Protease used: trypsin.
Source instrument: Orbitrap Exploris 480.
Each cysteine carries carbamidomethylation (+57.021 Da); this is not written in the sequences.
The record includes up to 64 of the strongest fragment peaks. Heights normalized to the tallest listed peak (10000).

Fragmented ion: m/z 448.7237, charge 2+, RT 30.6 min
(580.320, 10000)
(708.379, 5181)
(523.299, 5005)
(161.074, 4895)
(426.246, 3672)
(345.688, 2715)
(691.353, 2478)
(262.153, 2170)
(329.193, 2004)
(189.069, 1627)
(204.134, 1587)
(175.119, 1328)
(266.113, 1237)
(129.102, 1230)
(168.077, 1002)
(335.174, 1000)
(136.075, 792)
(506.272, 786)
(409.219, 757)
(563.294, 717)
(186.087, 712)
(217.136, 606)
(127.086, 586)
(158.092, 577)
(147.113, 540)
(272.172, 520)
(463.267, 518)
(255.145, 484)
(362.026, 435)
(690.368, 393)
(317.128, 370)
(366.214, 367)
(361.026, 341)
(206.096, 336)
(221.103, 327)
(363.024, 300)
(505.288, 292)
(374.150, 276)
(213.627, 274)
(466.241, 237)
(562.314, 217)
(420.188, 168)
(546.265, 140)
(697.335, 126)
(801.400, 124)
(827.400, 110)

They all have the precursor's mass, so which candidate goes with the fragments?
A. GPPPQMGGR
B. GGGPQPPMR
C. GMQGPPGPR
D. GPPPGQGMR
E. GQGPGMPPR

C = GMQGPPGPR. The b and y ions that match come to 1 for A, 1 for B, 12 for C, 1 for D and 3 for E.

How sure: confident, 99%
Peak annotations:
ion	m/z
y1-17	158.092
a2	161.074
y1	175.119
int. QG	186.087
b2	189.069
y4(2+)	213.627
y2-17	255.145
y5(2+)	262.153
y2	272.172
b3	317.128
y3	329.193
b4	374.150
y4-17	409.219
y4	426.246
y5-17	506.272
y5	523.299
y6-17	563.294
y6	580.320
y7-17	691.353
y7	708.379